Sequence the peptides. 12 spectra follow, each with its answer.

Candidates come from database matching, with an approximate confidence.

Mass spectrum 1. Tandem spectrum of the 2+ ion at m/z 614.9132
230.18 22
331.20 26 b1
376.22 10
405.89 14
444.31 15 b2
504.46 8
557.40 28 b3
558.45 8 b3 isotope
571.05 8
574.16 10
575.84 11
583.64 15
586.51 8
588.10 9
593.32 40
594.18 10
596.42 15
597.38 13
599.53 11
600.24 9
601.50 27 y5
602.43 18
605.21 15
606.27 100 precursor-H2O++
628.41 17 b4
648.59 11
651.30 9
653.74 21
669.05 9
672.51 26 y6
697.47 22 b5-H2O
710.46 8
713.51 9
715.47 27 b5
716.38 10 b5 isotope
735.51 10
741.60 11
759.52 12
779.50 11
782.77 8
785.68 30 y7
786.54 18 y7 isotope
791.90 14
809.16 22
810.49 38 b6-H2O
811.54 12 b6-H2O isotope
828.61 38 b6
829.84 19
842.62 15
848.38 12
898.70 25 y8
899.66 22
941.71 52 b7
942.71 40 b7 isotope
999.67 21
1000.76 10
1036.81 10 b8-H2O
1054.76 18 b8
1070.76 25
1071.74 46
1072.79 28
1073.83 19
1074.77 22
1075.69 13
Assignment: [+229.1629]-TLLASILLR - confident
Precursor error: +0.1 ppm; Order not shown by the fragments: none

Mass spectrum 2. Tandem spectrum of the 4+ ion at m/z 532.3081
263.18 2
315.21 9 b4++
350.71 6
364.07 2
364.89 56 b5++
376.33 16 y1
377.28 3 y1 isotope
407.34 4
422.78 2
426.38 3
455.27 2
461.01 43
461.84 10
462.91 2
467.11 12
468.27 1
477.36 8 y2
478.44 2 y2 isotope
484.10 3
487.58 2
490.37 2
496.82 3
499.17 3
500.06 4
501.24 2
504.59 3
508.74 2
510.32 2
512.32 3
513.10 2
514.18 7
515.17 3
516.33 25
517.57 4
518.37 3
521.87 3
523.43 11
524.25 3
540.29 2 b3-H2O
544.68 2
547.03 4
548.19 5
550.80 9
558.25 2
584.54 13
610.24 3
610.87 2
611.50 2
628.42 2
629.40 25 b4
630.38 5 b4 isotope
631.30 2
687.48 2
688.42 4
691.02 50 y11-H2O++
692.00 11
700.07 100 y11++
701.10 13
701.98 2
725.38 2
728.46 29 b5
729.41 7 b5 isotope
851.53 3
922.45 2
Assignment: [+229.1629]-EAQAVPATLPELEATK[+229.1629] - probable
Precursor error: -0.2 ppm; Order not shown by the fragments: E1-A4, P6-A14

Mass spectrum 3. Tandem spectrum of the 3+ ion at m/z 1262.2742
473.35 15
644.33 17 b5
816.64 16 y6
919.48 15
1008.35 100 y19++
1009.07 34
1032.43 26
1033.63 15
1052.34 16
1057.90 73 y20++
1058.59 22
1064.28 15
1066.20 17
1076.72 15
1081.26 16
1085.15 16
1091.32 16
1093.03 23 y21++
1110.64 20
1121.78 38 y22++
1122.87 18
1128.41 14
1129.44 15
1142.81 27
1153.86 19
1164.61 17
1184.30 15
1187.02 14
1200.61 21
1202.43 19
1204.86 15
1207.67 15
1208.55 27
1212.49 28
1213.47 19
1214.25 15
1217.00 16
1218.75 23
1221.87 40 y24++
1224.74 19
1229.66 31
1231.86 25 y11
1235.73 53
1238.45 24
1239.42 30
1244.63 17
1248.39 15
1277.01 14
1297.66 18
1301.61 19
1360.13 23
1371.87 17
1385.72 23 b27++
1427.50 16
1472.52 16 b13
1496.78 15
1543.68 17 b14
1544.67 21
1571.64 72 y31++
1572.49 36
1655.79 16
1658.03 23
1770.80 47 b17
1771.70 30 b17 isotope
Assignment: [+42.0106]-MELEVPDEAESAEAGAVPSEAAWAAESGAAAGLAQK[+229.1629] - probable
Precursor error: +0.5 ppm; Order not shown by the fragments: M1-V5, P6-A12, P18-A25, E26-S27, G28-A30, A31-K36

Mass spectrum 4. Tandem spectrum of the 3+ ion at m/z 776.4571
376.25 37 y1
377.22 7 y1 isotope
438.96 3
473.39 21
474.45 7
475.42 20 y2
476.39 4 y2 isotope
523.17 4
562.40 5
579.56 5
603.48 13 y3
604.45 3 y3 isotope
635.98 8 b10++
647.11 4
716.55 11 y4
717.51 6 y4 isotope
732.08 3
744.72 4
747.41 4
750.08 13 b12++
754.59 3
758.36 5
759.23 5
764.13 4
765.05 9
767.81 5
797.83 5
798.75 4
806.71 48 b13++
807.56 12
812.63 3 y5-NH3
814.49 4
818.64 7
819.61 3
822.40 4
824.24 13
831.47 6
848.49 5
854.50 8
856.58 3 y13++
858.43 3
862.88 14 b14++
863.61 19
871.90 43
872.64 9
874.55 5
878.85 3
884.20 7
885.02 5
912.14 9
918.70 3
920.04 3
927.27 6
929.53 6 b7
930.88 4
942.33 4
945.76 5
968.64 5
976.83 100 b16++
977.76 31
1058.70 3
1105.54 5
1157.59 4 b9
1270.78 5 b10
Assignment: [+229.1629]-EISGEAIDLINNLLQVK[+229.1629] - confident
Precursor error: -0.8 ppm; Order not shown by the fragments: E1-G4, E5-I7, D8-L9

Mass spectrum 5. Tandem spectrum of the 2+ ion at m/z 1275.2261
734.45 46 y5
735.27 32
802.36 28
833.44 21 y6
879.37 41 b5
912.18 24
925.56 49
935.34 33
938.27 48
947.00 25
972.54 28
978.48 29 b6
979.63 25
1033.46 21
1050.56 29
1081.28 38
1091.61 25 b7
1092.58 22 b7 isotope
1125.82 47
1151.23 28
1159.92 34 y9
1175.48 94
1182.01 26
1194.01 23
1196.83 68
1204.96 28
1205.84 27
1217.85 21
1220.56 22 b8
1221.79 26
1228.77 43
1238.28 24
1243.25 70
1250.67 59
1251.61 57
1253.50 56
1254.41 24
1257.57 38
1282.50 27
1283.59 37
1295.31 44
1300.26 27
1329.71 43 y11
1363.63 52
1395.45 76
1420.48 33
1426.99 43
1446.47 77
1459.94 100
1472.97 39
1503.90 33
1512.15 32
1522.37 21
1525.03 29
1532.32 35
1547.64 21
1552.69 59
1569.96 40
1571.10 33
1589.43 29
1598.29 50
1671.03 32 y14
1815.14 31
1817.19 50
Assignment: [+229.1629]-FQQMDVLEGLNVLVTISGK[+229.1629] - probable
Precursor error: +1.4 ppm; Order not shown by the fragments: F1-D5, G9-L10, N11-L13, T15-K19

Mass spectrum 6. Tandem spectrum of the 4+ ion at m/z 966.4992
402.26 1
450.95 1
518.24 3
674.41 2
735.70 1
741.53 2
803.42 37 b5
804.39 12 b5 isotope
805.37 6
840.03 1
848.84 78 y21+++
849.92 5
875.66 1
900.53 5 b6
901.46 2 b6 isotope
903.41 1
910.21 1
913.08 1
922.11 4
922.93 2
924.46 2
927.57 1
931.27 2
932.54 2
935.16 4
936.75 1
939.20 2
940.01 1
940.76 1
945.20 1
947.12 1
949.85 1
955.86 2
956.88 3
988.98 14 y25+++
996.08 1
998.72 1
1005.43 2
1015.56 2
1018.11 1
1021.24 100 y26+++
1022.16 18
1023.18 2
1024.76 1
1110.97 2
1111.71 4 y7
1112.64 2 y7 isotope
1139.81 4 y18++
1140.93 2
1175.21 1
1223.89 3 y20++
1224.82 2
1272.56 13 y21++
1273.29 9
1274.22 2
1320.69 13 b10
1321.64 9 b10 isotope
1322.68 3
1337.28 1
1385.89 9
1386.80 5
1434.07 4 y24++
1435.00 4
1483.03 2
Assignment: [+229.1629]-NQMAEPPPPEPPAGPSEVEQQLQAEAEHLRK[+229.1629] - probable
Precursor error: -1.3 ppm; Order not shown by the fragments: N1-E5, P8-E10, P12-A13, G14-A24, E25-K31

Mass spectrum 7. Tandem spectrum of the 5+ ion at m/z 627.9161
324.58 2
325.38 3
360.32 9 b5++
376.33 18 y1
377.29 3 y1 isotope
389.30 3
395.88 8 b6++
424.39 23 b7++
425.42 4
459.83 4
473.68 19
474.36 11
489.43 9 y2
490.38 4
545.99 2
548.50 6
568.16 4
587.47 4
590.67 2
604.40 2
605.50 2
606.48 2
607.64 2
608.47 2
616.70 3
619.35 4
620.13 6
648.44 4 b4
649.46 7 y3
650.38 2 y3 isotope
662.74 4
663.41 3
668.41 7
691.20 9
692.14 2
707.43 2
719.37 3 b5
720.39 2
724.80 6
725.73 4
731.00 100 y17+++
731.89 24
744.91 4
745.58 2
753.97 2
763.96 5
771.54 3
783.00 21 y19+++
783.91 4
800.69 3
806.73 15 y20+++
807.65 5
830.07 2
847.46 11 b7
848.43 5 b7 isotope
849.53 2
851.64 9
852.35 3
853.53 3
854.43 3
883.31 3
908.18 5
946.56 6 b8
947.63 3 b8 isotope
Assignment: [+229.1629]-SIM[+15.9949]AAAGVPVVEGYHGEDQSDQC[+57.0215]LK[+229.1629] - confident
Precursor error: +0.7 ppm; Order not shown by the fragments: S1-A4, P9-Q22

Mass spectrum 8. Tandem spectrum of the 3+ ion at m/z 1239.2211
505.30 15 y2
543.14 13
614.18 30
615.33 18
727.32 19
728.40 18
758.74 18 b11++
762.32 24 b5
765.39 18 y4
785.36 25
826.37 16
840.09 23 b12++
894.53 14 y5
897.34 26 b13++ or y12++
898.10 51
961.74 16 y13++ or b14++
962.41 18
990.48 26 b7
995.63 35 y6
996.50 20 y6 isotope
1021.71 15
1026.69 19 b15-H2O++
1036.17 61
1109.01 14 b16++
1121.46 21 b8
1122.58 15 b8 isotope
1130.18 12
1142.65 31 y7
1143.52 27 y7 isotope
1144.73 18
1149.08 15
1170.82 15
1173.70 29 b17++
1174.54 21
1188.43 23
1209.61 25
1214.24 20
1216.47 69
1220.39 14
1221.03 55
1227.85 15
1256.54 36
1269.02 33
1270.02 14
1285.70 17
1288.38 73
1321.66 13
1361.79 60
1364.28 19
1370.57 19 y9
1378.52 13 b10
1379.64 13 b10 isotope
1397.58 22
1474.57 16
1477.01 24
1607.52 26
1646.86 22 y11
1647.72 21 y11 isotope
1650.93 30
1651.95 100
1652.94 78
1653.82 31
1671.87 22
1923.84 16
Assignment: [+229.1629]-C[+57.0215]AVSDVEMQEHYDEFFEEVFTEMEEK[+229.1629] - confident
Precursor error: -1.2 ppm; Order not shown by the fragments: C1-D5, V6-E7, Q9-E10, D13-F15, E18-V19, M23-E24, E25-K26

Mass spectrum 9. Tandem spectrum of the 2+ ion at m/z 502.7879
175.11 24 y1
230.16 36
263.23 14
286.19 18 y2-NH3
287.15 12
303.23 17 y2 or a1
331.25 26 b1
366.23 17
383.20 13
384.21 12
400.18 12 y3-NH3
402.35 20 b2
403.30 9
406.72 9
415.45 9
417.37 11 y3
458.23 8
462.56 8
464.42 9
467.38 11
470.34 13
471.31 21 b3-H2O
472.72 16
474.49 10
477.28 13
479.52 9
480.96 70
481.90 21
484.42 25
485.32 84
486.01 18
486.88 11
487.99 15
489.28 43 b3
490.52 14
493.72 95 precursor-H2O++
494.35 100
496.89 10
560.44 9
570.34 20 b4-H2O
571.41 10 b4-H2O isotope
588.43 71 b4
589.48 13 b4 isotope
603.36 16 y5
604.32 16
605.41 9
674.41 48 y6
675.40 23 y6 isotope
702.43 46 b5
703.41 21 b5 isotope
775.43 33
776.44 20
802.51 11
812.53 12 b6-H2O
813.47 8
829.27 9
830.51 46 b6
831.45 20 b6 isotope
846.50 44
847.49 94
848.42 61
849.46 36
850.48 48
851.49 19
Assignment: [+229.1629]-TASVNQR - confident
Precursor error: -0.1 ppm; Order not shown by the fragments: none

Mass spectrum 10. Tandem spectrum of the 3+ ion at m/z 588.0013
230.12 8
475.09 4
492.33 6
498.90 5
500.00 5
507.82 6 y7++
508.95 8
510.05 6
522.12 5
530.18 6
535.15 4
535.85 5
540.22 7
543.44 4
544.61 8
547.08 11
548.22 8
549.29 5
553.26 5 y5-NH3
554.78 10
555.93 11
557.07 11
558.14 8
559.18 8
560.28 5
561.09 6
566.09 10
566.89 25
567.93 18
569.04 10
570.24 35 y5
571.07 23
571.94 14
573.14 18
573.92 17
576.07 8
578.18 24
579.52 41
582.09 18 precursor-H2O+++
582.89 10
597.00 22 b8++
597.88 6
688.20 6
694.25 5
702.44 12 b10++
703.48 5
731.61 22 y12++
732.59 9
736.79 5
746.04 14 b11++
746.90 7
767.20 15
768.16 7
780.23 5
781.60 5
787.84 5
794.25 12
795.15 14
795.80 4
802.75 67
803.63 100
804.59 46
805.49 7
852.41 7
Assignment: [+229.1629]-ASATSTSK[+229.1629]PNSPR - confident
Precursor error: +1.9 ppm; Order not shown by the fragments: S2-T6, S7-K8, P9-N10, P12-R13

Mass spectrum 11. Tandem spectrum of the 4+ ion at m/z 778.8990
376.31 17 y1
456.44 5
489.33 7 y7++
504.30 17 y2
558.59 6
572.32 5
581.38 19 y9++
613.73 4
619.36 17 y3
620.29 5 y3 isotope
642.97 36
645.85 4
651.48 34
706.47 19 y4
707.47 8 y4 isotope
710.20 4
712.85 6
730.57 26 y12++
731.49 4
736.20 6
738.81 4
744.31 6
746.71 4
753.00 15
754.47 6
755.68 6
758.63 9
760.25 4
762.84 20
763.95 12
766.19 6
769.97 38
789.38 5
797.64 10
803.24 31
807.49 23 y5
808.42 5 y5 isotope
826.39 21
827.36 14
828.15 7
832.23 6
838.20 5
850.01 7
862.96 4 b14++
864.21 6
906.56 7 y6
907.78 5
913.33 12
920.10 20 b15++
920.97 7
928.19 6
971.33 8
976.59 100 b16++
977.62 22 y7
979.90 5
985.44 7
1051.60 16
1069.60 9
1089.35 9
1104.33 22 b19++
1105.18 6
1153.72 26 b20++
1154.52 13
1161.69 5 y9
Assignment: [+229.1629]-LVC[+57.0215]SGENDNHGQIANLPSAVTSDQK[+229.1629] - confident
Precursor error: +0.3 ppm; Order not shown by the fragments: L1-I13, P17-S18

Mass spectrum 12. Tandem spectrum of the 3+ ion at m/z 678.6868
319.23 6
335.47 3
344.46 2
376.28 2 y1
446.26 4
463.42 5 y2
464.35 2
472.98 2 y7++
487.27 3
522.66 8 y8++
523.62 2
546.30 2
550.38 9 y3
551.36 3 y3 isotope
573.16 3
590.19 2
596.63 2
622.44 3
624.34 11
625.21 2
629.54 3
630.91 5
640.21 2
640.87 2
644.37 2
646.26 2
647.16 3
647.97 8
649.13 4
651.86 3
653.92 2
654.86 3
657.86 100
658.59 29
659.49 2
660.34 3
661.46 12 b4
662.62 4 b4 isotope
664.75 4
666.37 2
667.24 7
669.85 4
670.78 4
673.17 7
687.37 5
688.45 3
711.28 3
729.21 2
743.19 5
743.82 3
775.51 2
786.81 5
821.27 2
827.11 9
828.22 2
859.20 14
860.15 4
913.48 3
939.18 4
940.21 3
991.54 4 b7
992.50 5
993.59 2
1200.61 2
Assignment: [+229.1629]-QESSQSDVGSLHSSK[+229.1629] - confident
Precursor error: -2.2 ppm; Order not shown by the fragments: Q1-S4, Q5-D7, G9-H12

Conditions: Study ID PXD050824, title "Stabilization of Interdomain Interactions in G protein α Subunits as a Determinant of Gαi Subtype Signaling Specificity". The material is from Homo sapiens. Proteins were subjected to digestion with trypsin. Tandem mass spectra were obtained on Orbitrap Fusion by means of CID fragmentation. Low-resolution MS/MS; allow 0.5 m/z on fragment masses.